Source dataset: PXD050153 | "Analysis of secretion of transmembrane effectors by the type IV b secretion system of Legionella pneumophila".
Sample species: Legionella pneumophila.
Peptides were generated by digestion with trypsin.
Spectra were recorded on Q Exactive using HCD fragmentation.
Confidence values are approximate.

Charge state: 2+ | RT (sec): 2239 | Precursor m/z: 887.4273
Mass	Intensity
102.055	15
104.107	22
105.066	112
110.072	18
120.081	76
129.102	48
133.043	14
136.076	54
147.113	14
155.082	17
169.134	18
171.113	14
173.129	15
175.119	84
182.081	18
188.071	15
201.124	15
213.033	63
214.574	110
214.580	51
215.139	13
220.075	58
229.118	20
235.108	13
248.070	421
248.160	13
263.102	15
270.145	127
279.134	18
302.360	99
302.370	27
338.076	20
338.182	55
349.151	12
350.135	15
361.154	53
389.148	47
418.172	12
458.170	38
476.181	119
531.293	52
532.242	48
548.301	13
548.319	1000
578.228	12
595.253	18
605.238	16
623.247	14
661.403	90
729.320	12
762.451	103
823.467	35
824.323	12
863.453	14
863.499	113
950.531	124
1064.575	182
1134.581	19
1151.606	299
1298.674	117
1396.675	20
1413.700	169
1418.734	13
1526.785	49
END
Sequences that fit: {"SC[+57.0215]IDFSNSTTIPLYR": "99%"}
Chemical formula: C77H120N20O26S
Calculated mass: 1772.8403 Da
Intensity explained: 78%
Bond coverage: 12 of 14
Measured neutral mass: 1772.840 Da
Residues the ladder does not order: S1-C2, P12-L13
Peak identities: 120.08 [F immonium] | 133.04 [C(cam) immonium] | 136.08 [Y immonium] | 175.12 [y1] | 201.12 [internal ID-CO] | 215.14 [internal TI] | 220.08 [a2] | 229.12 [internal ID] | 235.11 [internal FS] | 248.07 [b2] | 263.10 [internal DF] | 338.18 [y2] | 349.15 [internal FSN] | 350.14 [internal DFS] | 361.15 [b3] | 389.15 [internal C[+57.0215]ID] | 458.17 [b4-H2O] | 476.18 [b4] | 531.29 [y4-NH3] | 548.32 [y4] | 595.25 [a5] | 605.24 [b5-H2O] | 623.25 [b5] | 661.40 [y5] | 762.45 [y6] | 824.32 [b7] | 863.50 [y7] | 950.53 [y8] | 1064.58 [y9] | 1134.58 [y10-NH3] | 1151.61 [y10] | 1298.67 [y11] | 1396.68 [y12-NH3] | 1413.70 [y12] | 1526.79 [y13]